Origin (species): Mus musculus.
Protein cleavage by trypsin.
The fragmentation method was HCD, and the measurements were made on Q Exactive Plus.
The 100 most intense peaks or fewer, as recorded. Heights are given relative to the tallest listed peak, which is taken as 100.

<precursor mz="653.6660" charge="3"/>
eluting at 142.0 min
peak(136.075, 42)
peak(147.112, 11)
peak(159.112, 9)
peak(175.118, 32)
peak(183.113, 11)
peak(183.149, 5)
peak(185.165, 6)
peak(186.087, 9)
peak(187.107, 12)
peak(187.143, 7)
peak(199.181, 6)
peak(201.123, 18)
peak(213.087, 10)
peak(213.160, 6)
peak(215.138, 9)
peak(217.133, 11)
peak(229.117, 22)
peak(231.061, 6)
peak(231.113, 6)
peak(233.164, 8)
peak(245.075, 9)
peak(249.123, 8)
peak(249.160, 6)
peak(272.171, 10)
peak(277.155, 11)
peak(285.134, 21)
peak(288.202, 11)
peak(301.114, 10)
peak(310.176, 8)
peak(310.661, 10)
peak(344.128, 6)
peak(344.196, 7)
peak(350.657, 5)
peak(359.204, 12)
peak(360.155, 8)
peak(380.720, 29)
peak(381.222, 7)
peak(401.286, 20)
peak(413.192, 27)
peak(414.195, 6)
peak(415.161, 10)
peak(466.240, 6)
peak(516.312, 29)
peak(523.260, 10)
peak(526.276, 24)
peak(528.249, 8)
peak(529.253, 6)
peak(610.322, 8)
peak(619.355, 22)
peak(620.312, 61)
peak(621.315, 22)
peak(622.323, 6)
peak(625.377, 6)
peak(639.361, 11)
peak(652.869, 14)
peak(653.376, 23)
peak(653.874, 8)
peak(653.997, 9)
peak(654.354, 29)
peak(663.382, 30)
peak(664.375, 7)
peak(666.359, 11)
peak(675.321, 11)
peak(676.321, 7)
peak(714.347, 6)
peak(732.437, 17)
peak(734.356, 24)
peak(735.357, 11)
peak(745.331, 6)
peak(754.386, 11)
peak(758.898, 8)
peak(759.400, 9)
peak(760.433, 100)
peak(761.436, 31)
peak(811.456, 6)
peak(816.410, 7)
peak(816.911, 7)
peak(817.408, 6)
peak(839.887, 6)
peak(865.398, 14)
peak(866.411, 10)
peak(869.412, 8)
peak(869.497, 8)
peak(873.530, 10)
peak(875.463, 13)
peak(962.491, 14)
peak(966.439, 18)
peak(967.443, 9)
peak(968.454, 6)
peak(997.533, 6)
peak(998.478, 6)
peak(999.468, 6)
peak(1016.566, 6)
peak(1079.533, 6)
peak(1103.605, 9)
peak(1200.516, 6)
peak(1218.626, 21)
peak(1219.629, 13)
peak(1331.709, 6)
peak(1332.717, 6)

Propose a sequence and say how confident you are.
LDVDGQIDSFHLFLSPR (highly likely, 90%)

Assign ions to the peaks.
ion	m/z
y(1)+	175.118
a(2)+	201.123
b(2)+	229.117
y(2)+	272.171
y(3)+	359.204
y(5)+	619.355
y(11)++	666.359
y(6)+	732.437
y(13)++	758.898
y(13)++ 13C	759.400
y(14)++	816.410
y(14)++ 13C	816.911
y(14)++ 13C2	817.408
y(7)+	869.497
y(8)+	1016.566
y(9)+	1103.605
y(10)+	1218.626
y(10)+ 13C	1219.629
y(11)+	1331.709
y(11)+ 13C	1332.717
Likely co-fragmented peptide: FHQLLDDESDPFDILR (3+), giving b(2)+ 285.134, y(2)+ 288.202, y(3)+ 401.286, b(3)+ 413.192, y(4)+ 516.312, b(4)+ 526.276, b(5)+ 639.361, y(5)+ 663.382, b(6)+ 754.386, y(6)+ 760.433, b(7)+ 869.412, y(7)+ 875.463, y(8)+ 962.491, b(10)+ 1200.516